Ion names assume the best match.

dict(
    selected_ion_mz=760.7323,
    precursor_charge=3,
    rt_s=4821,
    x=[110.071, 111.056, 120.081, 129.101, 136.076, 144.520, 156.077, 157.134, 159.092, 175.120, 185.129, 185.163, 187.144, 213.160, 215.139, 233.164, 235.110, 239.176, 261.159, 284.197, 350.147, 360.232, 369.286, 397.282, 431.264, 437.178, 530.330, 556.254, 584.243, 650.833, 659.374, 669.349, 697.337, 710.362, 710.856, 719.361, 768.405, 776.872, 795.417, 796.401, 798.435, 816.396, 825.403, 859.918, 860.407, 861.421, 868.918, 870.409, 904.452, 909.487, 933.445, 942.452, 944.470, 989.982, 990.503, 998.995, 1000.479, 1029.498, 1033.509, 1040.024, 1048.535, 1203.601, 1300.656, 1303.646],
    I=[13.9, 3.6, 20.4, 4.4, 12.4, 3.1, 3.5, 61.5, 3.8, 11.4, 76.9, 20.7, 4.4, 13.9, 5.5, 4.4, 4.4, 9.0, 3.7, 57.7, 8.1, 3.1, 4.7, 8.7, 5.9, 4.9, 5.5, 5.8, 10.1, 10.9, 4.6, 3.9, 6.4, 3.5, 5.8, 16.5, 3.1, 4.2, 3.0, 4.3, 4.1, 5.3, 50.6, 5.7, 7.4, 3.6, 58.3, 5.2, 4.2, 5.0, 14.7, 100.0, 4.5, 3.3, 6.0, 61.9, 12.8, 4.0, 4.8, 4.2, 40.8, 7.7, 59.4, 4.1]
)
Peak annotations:
| m/z | ion |
|---|---|
| 175.120 | y1 |
| 530.330 | y4 |
| 659.374 | y5 |
| 904.452 | y7 |
| 1033.509 | y8 |
| 1203.601 | y10 |
| 1300.656 | y11 |
| 650.833 | y11^2+ |
| 719.361 | y12^2+ |
| 776.872 | y13^2+ |
| 825.403 | y14^2+ |
| 868.918 | y15^2+ |
| 942.452 | y16^2+ |
| 998.995 | y17^2+ |
| 1048.535 | y18^2+ |
| 185.129 | b2 |
| 284.197 | b3 |
| 397.282 | b4 |
| 710.362 | y12-18^2+ |
| 710.856 | y12-17^2+ |
| 816.396 | y14-18^2+ |
| 859.918 | y15-18^2+ |
| 860.407 | y15-17^2+ |
| 933.445 | y16-18^2+ |
| 989.982 | y17-18^2+ |
| 1040.024 | y18-17^2+ |
| 157.134 | a2 |
| 369.286 | a4 |
| 185.163 | IV-28 internal |
| 213.160 | IV internal |
| 233.164 | LF-28 internal |
| 235.110 | FS internal |
| 261.159 | LF internal |
| 350.147 | PDH internal |
| 437.178 | SPDH internal |
| 110.071 | Imm-H |
| 120.081 | Imm-F |
Candidates, best first:
1) AIVLFSPDHPGLENMELIER [99%]
PTMs: none
Precursor mass error: +5.7 ppm
Explained intensity: 85%
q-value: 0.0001
Protein's organism: Mus musculus
Observed mass: 2279.175 Da
Order not fixed by the main ion series: A1-I2, G11-L12, N14-M15, L17-E19

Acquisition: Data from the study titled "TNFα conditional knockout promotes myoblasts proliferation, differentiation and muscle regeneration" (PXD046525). Organism of origin: Mus musculus. Recorded for this sample: material: primary myoblasts; genotype: floxed control (Tnf flox); time: 2 days differentiation; extract: nuclear protein fraction. Proteolysis: trypsin. Spectra were recorded on Orbitrap Exploris 480 using HCD fragmentation.